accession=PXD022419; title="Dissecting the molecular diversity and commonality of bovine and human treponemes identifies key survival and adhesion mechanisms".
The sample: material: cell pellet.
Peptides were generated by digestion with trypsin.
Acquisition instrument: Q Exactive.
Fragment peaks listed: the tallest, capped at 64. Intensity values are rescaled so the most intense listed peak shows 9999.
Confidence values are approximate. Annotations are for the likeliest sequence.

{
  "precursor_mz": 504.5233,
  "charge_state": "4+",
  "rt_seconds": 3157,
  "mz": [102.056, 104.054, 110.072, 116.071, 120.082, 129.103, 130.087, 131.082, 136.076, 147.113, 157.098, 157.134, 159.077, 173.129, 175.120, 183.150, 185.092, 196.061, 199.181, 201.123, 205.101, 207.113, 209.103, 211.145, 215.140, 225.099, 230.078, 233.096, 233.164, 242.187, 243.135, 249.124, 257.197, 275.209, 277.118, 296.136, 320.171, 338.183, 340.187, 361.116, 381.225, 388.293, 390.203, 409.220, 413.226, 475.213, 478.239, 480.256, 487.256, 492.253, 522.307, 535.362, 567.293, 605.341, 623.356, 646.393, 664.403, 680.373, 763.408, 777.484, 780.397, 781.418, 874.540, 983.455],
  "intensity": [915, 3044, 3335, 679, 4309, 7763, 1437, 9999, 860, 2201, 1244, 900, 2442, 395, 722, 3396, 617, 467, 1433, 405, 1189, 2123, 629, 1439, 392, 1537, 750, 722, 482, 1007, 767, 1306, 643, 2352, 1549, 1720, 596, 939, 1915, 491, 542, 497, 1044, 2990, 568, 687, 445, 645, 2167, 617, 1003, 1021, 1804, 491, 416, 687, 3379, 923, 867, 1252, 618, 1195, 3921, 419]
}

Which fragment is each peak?
131.082 -> a2, 129.103 -> y1-H2O, 120.082 -> immonium F, 874.540 -> y7, 183.150 -> int PI-CO, 664.403 -> y5, 110.072 -> immonium H, 104.054 -> immonium M, 409.220 -> int AISH, 159.077 -> b2, 275.209 -> y2, 147.113 -> y1, 487.256 -> int PIEF, 340.187 -> int PIE, 567.293 -> b6, 296.136 -> int SHA, 277.118 -> int EF, 225.099 -> int SH, 211.145 -> int PI, 130.087 -> y1-NH3, 249.124 -> int EF-CO, 777.484 -> y6, 781.418 -> b8, 205.101 -> int TM-CO, 390.203 -> int IEF, 535.362 -> y4, 242.187 -> int IK, 338.183 -> int ISH, 680.373 -> b7, 102.056 -> immonium E, 763.408 -> b8-H2O, 243.135 -> int IE, 230.078 -> int ND, 233.096 -> int TM, 646.393 -> y5-H2O, 257.197 -> y2-H2O, 209.103 -> int HA, 320.171 -> int ISH-H2O, 388.293 -> y3, 361.116 -> int MND, 478.239 -> b5-H2O, 201.123 -> int IS, 173.129 -> int IS-CO, 215.140 -> int IT

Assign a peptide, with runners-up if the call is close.
SAISHAITMNDPIEFIKK (0.99)

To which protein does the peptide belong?
5'-nucleotidase SurE (surE, A0A0B7GWE1, Treponema phagedenis), residues 39 to 56.